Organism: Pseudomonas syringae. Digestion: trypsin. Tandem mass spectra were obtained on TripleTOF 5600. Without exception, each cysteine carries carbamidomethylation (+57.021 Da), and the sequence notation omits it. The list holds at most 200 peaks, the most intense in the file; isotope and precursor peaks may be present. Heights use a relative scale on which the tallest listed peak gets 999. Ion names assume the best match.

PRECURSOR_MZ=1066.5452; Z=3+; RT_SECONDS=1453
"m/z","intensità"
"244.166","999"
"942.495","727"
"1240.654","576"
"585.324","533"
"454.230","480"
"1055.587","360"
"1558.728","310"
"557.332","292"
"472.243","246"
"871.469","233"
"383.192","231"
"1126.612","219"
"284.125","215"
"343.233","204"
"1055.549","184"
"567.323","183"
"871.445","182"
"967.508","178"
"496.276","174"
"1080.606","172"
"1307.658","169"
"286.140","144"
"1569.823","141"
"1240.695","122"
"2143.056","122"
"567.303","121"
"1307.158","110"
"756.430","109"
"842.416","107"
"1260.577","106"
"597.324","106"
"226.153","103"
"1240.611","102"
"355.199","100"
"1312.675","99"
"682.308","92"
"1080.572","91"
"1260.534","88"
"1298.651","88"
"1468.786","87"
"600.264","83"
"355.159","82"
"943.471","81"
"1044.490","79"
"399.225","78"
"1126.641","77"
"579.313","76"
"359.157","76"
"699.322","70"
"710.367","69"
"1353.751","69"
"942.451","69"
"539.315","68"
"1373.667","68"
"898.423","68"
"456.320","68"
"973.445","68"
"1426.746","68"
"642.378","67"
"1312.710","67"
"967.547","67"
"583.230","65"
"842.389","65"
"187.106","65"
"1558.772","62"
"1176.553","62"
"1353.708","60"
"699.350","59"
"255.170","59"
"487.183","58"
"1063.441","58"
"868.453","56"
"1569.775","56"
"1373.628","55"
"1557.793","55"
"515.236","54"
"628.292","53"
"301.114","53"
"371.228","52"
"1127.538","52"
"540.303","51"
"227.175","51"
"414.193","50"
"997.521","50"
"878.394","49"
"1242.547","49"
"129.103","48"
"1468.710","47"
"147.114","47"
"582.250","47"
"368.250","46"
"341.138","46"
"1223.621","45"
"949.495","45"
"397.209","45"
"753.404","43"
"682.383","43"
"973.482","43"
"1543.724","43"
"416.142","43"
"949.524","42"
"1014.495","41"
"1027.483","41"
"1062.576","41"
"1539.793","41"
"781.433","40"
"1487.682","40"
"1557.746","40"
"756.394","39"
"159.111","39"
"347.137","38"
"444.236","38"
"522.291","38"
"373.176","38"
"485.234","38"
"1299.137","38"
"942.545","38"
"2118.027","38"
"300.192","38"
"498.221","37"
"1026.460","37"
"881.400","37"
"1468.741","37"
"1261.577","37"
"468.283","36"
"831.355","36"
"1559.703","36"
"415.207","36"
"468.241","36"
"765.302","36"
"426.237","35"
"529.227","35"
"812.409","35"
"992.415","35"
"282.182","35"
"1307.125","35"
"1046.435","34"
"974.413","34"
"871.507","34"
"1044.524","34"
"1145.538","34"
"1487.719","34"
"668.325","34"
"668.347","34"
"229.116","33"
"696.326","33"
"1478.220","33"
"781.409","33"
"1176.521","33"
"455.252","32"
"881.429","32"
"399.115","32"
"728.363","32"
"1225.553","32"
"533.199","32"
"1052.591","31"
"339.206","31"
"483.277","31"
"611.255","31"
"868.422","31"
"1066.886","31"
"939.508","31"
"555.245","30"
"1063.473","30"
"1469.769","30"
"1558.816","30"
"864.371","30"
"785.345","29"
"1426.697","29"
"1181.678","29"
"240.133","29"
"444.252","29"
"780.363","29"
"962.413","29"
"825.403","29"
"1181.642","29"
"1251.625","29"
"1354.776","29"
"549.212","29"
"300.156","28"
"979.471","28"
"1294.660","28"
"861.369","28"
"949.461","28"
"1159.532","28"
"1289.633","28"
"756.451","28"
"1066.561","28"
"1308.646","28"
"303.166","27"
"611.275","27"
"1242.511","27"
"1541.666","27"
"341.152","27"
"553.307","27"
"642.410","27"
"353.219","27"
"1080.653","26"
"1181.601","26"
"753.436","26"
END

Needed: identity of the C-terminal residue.
Lysine, K.

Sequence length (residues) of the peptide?
Peptide length = 31 residues.

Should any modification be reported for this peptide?
No modification to report.

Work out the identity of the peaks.
y1-H2O at 129.103, y1 at 147.114, a2 at 159.111, b2 at 187.106, y2 at 244.166, b3-H2O at 282.182, int. PAD at 284.125, int. IDG at 286.140, int. LAD at 300.156, b3 at 300.192, int. ADN at 301.114, int. GLPA at 339.206, y3 at 343.233, int. TMN at 347.137, int. DGLP at 383.192, b4-H2O at 397.209, int. IDGL at 399.225, int. DNGE at 416.142, b5-H2O at 454.230, y4 at 456.320, b5 at 472.243, int. PADVI at 496.276, a6 at 557.332, b6-H2O at 567.323, b6 at 585.324, int. PADVIT at 597.324, y6 at 642.378, b7 at 682.383, b8 at 753.404, y7 at 756.430, y16-NH3²⁺ at 812.409, b9 at 868.453, y8 at 871.445, y9 at 942.495, y18²⁺ at 943.471, b10-H2O at 949.495, b10 at 967.508, y10 at 1055.587, b11-H2O at 1062.576, b11 at 1080.606, y11 at 1126.612, b12 at 1181.642, y12-NH3 at 1223.621, y12 at 1240.654, b13-H2O at 1294.660, y25-NH3²⁺ at 1298.651, y25²⁺ at 1307.158, y25²⁺ isotope at 1307.658, b13 at 1312.675, y13 at 1353.751, b14 at 1426.746, y14 at 1468.786, b15-H2O at 1539.793, b15 at 1557.793, y15 at 1569.823, y20 at 2118.027, b21 at 2143.056

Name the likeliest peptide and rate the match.
SVIDGLPADVITMNMATDINALADNGELVPK, 99%